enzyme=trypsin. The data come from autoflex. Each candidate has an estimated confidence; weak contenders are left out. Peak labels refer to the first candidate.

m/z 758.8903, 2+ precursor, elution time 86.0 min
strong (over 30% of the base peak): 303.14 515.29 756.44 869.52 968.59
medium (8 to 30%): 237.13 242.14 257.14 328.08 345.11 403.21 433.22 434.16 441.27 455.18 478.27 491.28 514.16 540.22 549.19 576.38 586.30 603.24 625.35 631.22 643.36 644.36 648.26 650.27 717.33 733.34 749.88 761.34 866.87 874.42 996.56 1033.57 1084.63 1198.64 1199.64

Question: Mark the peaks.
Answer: y6 at 756.44; y7 at 869.52; y8 at 968.59; y2 at 303.14; y4 at 515.29; b7 at 761.34; b4 at 434.16; b6-NH3 at 631.22; internal-NDD at 345.11; precursor-H2O(2+) at 749.88; y10 iso1 at 1199.64; b5 at 549.19; b8 at 874.42; b6 at 648.26; a7 at 733.34; y10 at 1198.64; internal-DVLL at 441.27; internal-VH at 237.13

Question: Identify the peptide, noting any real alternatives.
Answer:
1) GFNDDVLLQIVHF, probability 0.99